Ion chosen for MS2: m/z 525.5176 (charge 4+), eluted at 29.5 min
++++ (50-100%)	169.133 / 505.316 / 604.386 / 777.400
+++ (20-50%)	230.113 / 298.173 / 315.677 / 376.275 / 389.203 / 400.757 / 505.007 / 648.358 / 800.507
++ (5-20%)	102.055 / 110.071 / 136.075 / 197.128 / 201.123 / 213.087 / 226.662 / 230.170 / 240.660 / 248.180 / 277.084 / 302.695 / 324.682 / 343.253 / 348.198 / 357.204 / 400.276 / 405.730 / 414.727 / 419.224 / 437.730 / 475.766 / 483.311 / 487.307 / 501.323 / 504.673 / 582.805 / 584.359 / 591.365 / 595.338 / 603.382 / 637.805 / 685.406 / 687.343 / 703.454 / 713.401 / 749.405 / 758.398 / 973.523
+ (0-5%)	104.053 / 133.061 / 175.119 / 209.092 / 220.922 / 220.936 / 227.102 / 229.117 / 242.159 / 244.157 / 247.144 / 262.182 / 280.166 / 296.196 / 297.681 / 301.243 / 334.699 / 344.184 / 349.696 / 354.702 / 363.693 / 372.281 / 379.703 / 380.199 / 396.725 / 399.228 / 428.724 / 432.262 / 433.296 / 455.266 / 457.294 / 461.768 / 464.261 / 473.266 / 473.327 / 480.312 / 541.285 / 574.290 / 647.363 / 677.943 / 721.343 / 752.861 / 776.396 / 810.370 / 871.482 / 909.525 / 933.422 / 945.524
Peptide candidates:
1. (tmt)-IHN(deam)MVANRPDWC(cam)ISR (60%)
2. other (40%)
Neutral mass: 2098.041 Da
Matched peaks:
mz,ion
104.05,M immonium
110.07,H immonium
175.12,y1
230.17,intact tag
240.66,b2^2
298.17,b3^2
343.25,b1
363.69,b4^2
480.31,b2
595.34,b3
637.81,y10^2
687.34,y11^2
721.34,y5
752.86,y12^2
810.37,y13^2
933.42,y7

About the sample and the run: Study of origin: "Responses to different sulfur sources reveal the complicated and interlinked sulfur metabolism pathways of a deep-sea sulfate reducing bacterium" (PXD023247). Organism: Oceanidesulfovibrio marinus. Sample details: run type: fraction series; strain: CS1; material: cells. Proteins were digested with trypsin. The mass spectrometer used was Q Exactive Plus, with HCD as the fragmentation method.